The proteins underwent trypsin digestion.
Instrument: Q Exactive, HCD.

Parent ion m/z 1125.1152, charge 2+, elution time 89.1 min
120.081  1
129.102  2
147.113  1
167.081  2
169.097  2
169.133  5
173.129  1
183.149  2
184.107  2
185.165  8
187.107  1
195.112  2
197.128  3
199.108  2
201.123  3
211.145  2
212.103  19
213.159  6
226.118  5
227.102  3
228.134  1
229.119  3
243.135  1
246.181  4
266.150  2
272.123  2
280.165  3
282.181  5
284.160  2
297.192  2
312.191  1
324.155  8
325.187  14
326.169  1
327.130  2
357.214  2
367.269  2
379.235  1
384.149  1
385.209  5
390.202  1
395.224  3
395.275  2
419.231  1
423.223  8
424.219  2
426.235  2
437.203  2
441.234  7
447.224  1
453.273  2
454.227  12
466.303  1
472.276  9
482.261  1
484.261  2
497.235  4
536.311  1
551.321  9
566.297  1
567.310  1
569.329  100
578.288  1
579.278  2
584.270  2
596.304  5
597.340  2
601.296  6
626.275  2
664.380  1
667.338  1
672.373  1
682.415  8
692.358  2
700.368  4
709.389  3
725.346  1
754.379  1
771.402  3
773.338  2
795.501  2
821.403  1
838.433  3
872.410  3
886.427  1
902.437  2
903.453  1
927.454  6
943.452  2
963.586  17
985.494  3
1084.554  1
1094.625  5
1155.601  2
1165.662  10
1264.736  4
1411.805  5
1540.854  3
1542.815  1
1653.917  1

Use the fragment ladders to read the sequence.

Taking the precursor at m/z 1125.1152 with its charge of 2+, we get a neutral mass of 2248.216 Da.

y series | from C-terminus | start H2O + H+ (19.018):
y1 147.113: +128.095 = K
y2 246.181: +99.068 = V
y4 472.276: +226.095 = possibly E + P (order not shown)
y5 569.329: +97.053 = P
y6 682.415: +113.086 = L/I
y7 795.501: +113.086 = L/I
y9 963.586: +168.085 = possibly A + P (order not shown)
y10 1094.625: +131.039 = M
y11 1165.662: +71.037 = A
y12 1264.736: +99.074 = V
y13 1411.805: +147.069 = F
y14 1540.854: +129.049 = E
Step from the last y ion to MH+: 708.37 = unidentified residues

We read the b series from the N-terminus, starting from a proton (1.007):
b2 213.159: +212.152 = possibly L/I + V (order not shown)
b4 385.209: +172.050 = possibly D + G (order not shown)
b5 482.261: +97.052 = P
b6 596.304: +114.043 = N
b7 709.389: +113.085 = L/I
b8 838.433: +129.044 = E
b9 985.494: +147.061 = F
b10 1084.554: +99.060 = V
b11 1155.601: +71.047 = A

Result: [212.152 Da][172.050 Da]PNLEFVAM[168.085 Da]LLP[226.095 Da]VK, incomplete where a mass is shown. L = Leu or Ile.

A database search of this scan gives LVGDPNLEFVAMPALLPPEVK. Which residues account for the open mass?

LV weighs 212.152, for the gap of 212.152.
GD weighs 172.048, for the gap of 172.050.
PA weighs 168.090, for the gap of 168.085.
PE weighs 226.095, for the gap of 226.095.
Whole peptide: calculated 2248.218 Da, measured 2248.216.

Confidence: 99%
Identified fragments:
m/z 120.081: imm(F)
m/z 129.102: y(1)-H2O+
m/z 147.113: y(1)+
m/z 169.097: int PA
m/z 183.149: int LP-CO
m/z 184.107: int PN-CO
m/z 185.165: a(2)+
m/z 195.112: int PP
m/z 199.108: int PE-CO
m/z 201.123: int EV-CO
m/z 211.145: int LP
m/z 212.103: int PN
m/z 213.159: b(2)+
m/z 227.102: int PE
m/z 228.134: int NL
m/z 229.119: int EV
m/z 243.135: int LE
m/z 246.181: y(2)+
m/z 272.123: int VGD
m/z 282.181: int PAL
m/z 324.155: int PPE
m/z 325.187: int PNL
m/z 326.169: int PEV
m/z 327.130: int DPN
m/z 357.214: y(3)-H2O+
m/z 384.149: int GDPN
m/z 385.209: b(4)+
m/z 390.202: int LEF
m/z 423.223: int PPEV
m/z 447.224: int EFVA
m/z 454.227: int PNLE
m/z 472.276: y(4)+
m/z 482.261: b(5)+
m/z 551.321: y(5)-H2O+
m/z 569.329: y(5)+
m/z 578.288: b(6)-H2O+
m/z 579.278: b(6)-NH3+
m/z 596.304: b(6)+
m/z 601.296: int PNLEF
m/z 682.415: y(6)+
m/z 692.358: b(7)-NH3+
m/z 700.368: int PNLEFV
m/z 709.389: b(7)+
m/z 795.501: y(7)+
m/z 821.403: b(8)-NH3+
m/z 838.433: b(8)+
m/z 963.586: y(9)+
m/z 985.494: b(9)+
m/z 1084.554: b(10)+
m/z 1094.625: y(10)+
m/z 1155.601: b(11)+
m/z 1165.662: y(11)+
m/z 1264.736: y(12)+
m/z 1411.805: y(13)+
m/z 1540.854: y(14)+
m/z 1653.917: y(15)+